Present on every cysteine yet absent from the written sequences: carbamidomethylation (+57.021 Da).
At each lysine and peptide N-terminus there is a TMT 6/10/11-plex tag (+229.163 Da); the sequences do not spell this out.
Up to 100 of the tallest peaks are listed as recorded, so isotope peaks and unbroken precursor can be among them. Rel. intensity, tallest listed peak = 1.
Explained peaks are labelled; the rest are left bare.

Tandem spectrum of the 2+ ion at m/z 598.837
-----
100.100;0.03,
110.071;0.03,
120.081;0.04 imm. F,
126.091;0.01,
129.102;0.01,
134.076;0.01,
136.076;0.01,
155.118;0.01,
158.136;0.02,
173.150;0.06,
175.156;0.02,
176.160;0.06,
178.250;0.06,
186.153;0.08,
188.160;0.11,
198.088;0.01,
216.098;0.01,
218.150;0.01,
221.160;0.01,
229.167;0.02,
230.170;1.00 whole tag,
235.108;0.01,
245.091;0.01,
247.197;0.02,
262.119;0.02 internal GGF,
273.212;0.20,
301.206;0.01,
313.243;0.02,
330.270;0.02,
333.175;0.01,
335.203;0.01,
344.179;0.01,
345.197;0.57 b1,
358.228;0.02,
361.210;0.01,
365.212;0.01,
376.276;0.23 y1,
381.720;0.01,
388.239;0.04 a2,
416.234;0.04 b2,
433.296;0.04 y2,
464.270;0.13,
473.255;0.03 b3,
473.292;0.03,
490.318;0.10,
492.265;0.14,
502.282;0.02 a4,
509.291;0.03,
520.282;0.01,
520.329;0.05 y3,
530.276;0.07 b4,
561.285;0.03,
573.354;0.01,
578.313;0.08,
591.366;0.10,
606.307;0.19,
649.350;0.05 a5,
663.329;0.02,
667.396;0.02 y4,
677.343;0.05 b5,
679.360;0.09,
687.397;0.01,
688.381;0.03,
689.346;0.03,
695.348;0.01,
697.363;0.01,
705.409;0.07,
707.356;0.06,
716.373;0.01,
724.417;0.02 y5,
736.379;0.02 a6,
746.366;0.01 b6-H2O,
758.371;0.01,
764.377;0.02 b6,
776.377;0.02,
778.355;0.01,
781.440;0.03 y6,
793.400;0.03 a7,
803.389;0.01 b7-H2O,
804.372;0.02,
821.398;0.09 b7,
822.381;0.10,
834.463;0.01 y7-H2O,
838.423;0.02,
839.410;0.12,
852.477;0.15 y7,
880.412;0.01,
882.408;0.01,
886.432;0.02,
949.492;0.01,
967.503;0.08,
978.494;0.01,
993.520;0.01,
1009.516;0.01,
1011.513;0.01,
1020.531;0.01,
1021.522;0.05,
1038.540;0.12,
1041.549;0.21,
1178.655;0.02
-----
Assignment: DAGGFSGK - 0.99
Elemental formula: C47[13C]8H87N11[15N]2O16 | Theoretical neutral mass: 1195.6603 Da | Share of listed intensity explained: 47% | Species: Homo sapiens

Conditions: Sample organism: Homo sapiens. The study measures time-resolved protein secretion of the hepatocyte cell lines HepG2 and HepaRG after acute-phase stimulation with IL1b or IL6, using short serum-free collection windows over several days. It also tests ADAM and matrix metalloprotease inhibitors, such as TAPI-0, for their effect on cell surface shedding. Samples were multiplexed with TMT labels. Sample conditions: material: secretome (cell culture supernatant). Peptides were produced with trypsin as the protease. Acquisition was done on Q Exactive.